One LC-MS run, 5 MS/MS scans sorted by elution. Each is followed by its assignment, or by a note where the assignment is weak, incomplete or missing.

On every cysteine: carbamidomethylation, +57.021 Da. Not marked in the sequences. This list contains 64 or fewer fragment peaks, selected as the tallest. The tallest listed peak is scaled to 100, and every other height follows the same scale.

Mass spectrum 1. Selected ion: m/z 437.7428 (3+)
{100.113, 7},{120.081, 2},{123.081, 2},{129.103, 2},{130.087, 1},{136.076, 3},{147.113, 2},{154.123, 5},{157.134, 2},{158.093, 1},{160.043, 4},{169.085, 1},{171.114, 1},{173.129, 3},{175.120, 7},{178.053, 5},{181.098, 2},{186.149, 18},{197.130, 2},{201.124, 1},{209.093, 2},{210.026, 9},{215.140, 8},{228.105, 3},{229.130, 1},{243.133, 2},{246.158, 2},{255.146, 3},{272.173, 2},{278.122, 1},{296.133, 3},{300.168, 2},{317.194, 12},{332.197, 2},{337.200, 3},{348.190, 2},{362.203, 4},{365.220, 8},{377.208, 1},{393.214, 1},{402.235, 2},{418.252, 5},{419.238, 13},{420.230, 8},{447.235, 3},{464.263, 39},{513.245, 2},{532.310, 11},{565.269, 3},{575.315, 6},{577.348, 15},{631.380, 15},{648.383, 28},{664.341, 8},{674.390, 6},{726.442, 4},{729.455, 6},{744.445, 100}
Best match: not identified

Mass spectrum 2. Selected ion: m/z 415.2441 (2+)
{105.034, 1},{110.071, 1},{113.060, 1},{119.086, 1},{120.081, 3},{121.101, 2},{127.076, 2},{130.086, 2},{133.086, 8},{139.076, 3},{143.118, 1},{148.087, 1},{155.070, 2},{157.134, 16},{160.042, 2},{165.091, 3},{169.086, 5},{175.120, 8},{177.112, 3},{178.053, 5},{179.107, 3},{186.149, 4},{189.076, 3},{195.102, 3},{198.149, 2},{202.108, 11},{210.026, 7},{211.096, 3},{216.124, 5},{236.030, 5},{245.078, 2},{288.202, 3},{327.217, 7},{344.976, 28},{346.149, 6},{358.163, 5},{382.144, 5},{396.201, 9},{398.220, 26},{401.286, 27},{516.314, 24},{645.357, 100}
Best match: AIEDLIR - 0.40 / ALEDLLR - 0.40
Ions assigned, taking the likeliest candidate: a2 = 157.13 | y1 = 175.12 | internal ED = 245.08 | y2 = 288.20 | internal IED = 358.16 | y3 = 401.29 | y4 = 516.31 | y5 = 645.36

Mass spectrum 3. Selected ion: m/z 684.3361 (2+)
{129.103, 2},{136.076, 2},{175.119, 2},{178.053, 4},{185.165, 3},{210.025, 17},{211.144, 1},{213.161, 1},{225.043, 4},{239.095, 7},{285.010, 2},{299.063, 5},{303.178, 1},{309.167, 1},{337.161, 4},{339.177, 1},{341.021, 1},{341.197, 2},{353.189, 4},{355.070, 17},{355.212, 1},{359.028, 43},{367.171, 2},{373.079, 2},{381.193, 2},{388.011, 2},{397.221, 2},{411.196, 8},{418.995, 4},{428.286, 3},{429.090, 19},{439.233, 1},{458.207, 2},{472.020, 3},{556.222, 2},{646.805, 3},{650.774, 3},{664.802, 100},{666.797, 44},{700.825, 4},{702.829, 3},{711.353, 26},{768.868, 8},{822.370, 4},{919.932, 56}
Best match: no confident match

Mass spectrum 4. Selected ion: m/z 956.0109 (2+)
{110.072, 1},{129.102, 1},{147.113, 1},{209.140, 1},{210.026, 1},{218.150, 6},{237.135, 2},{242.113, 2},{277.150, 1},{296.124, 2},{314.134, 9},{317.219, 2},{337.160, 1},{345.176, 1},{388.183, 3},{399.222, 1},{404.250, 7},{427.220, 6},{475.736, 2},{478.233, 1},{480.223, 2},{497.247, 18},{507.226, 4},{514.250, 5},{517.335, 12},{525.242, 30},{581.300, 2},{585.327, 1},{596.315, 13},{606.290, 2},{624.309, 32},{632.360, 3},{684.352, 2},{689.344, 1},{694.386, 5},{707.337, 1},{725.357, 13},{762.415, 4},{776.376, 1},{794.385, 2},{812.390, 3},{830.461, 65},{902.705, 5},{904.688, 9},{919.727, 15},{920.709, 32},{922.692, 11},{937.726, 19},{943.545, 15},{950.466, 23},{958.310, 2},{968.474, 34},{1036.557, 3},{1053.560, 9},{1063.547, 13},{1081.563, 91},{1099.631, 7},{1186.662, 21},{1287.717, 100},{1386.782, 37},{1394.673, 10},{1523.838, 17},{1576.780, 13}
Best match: no reliable match

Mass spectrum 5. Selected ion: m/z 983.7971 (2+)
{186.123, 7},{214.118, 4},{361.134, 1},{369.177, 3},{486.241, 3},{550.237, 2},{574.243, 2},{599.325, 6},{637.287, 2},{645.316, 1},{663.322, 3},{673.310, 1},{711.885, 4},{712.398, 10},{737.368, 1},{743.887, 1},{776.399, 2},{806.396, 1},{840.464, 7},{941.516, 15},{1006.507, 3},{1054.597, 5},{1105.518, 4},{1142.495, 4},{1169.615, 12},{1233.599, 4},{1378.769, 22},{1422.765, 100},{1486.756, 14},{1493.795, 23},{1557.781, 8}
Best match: no confident match

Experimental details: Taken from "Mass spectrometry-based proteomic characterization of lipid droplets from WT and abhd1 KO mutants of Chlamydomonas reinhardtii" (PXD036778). Sample source (organism): Chlamydomonas reinhardtii. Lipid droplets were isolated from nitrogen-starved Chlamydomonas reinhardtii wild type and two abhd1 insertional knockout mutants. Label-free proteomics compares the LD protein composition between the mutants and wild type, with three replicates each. The sample was digested using trypsin. Measured on Q Exactive HF.